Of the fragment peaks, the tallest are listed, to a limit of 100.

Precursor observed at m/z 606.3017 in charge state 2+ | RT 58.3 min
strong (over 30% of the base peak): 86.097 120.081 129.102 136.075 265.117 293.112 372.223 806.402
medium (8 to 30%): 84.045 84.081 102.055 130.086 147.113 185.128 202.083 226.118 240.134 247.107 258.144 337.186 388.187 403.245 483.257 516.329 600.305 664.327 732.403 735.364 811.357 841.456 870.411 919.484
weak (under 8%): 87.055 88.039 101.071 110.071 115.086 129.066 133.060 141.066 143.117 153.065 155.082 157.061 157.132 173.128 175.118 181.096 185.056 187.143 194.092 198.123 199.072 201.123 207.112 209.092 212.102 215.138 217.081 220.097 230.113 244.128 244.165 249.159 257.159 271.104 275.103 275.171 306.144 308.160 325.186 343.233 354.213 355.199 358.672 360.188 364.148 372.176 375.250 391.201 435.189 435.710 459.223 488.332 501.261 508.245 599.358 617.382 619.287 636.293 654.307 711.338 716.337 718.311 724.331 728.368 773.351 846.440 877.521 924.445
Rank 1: EYIAAYEPQK (very high, 99%)
Modifications: none
Chemical formula: C56H82N12O18
Theoretical neutral mass: 1210.5870 Da
Intensity explained: 65%
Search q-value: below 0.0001
Observed mass: 1210.589 Da
Annotation: 84.05 [imm(E-H2O)], 84.08 [imm(K-NH3)], 86.10 [imm(L/I)], 101.07 [imm(Q)], 102.06 [a1], 129.10 [y1-H2O], 130.09 [y1-NH3], 136.08 [imm(Y)], 147.11 [y1], 157.13 [int IA-CO], 185.13 [int IA], 198.12 [int PQ-CO], 226.12 [int PQ], 257.16 [y2-H2O], 258.14 [y2-NH3], 265.12 [a2], 275.10 [b2-H2O], 275.17 [y2], 293.11 [b2], 306.14 [int AAY], 354.21 [y3-H2O], 355.20 [y3-NH3], 364.15 [int AYE], 372.22 [y3], 388.19 [b3-H2O], 435.19 [int AAYE], 459.22 [b4-H2O], 483.26 [y4-H2O], 501.26 [y4], 664.33 [y5], 711.34 [b6], 735.36 [y6], 806.40 [y7], 919.48 [y8]

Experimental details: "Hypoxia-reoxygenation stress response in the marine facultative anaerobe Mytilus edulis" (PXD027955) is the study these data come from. Organism(s): Mytilus edulis. Sample details: material: digestive gland mitochondria; extract: phosphoprotein enrichment; treatment: normoxic control. Cleaved with trypsin. Instrument = Q Exactive.